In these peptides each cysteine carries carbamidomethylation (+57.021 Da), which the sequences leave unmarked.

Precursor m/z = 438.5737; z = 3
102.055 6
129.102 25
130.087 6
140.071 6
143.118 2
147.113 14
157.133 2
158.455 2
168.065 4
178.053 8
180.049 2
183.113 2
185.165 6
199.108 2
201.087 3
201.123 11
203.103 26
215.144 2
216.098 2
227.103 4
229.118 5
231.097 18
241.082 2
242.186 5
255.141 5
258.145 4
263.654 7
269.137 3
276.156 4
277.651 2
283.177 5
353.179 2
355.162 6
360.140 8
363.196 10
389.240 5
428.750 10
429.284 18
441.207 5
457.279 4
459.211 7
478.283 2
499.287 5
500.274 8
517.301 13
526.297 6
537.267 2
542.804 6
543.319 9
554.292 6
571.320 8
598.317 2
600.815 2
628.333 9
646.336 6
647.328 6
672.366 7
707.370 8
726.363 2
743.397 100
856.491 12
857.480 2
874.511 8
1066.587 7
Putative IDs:
1) LKTNNPEQLEK (confidence 99%)
Modifications: none
Calculated mass: 1312.6987 Da
Explained intensity: 55%
Backbone bonds with an ion: 9 of 10
Protein: Protein HemY (hemY, P0ACB9)
Position in protein: 305-315
Taxon: Escherichia coli
Neutral mass: 1312.699 Da
Peak labels:
m/z 743.397: y6
m/z 129.102: y1-H2O
m/z 429.284: a4
m/z 147.113: y1
m/z 517.301: y4
m/z 363.196: y6-H2O++
m/z 628.333: y5-H2O
m/z 500.274: y4-NH3
m/z 571.320: b5
m/z 646.336: y5
m/z 102.055: Imm-E
m/z 130.087: y1-NH3
m/z 554.292: b5-NH3
m/z 355.162: PEQ internal
m/z 499.287: y4-H2O
m/z 389.240: y3
m/z 242.186: b2
m/z 227.103: PE internal
m/z 258.145: y2-H2O
m/z 276.156: y2
m/z 457.279: b4
m/z 600.815: y10++
m/z 199.108: PE-CO internal
m/z 726.363: y6-NH3
m/z 216.098: TN internal
m/z 277.651: b5-NH3++

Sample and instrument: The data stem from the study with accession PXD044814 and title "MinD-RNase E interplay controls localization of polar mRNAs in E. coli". Species of origin: Escherichia coli. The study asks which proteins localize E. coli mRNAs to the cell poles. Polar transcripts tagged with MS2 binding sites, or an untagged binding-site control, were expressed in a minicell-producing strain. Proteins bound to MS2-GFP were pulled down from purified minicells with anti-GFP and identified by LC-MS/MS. Sample details: strain: chi1488 (minicell-producing); material: minicells (cell poles); extract: anti-GFP pull-down of MS2-GFP-bound RNA, on-bead tryptic digest. The digest was prepared with trypsin. Instrument: Q Exactive Plus. Fragment m/z values are singly charged equivalents where a charge could be assigned, and as recorded otherwise.